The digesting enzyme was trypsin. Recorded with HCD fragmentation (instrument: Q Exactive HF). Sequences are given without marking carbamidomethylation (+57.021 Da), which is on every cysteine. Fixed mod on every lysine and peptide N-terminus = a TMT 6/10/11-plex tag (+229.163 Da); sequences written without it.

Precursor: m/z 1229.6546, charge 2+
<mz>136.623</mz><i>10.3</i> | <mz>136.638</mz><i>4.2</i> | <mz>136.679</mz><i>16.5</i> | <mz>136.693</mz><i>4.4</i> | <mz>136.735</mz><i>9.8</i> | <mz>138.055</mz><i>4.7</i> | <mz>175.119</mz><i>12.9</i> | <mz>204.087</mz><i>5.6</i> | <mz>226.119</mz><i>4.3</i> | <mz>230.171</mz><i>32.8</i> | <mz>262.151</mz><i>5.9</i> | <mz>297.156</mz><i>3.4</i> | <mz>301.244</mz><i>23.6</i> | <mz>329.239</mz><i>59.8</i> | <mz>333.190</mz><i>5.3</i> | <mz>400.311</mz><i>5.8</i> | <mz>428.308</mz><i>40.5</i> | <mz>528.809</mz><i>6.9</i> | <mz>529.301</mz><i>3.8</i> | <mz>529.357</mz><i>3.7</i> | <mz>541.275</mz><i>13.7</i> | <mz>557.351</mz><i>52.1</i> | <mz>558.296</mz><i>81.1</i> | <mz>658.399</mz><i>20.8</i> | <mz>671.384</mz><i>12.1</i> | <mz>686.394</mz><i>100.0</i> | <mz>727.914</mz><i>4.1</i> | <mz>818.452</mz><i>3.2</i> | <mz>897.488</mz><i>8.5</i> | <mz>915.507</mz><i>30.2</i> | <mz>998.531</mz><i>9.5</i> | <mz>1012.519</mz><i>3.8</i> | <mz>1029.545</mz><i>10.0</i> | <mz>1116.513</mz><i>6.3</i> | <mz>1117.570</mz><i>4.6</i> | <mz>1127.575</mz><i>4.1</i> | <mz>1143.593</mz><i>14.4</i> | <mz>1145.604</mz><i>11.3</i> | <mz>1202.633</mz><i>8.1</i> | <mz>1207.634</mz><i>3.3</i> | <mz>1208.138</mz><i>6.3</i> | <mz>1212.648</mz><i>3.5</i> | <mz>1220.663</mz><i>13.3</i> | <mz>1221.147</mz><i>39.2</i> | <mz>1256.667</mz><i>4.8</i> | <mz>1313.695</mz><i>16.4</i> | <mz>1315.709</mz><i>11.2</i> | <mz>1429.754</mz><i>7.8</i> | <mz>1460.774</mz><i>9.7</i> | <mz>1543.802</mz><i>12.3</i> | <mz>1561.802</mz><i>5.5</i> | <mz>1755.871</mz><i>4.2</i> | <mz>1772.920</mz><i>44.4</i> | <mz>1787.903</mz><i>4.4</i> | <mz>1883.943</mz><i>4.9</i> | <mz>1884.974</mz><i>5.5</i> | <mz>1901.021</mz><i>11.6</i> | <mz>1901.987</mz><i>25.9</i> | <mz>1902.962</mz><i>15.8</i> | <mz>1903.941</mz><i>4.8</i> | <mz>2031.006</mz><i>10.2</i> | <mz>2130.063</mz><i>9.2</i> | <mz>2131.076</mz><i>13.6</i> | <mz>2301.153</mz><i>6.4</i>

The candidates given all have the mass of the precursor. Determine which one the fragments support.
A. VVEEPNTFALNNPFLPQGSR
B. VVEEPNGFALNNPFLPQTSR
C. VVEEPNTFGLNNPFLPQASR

Candidate C, VVEEPNTFGLNNPFLPQASR.

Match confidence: high, 99%
Fragment assignments: 175.119 y1+ | 262.151 y2+ | 333.190 y3+ | 558.296 y5+ | 671.384 y6+ | 818.452 y7+ | 915.507 y8+ | 1029.545 y9+ | 1143.593 y10+ | 1256.667 y11+ | 1313.695 y12+ | 1460.774 y13+ | 1561.802 y14+ | 1772.920 y16+ | 2031.006 y18+ | 2130.063 y19+ | 329.239 b1+ | 428.308 b2+ | 557.351 b3+ | 686.394 b4+ | 897.488 b6+ | 998.531 b7+ | 1145.604 b8+ | 1202.633 b9+ | 1315.709 b10+ | 1429.754 b11+ | 1543.802 b12+ | 1787.903 b14+ | 1901.021 b15+ | 541.275 y5-NH3+ | 1012.519 y9-NH3+ | 1755.871 y16-NH3+ | 301.244 a1+ | 400.311 a2+ | 529.357 a3+ | 658.399 a4+ | 1220.663 prec-H2O++ | 1221.147 prec-NH3++ | 226.119 internal-PQ | 297.156 internal-PQA | 230.171 intact tag | 2131.076 y19+ M+1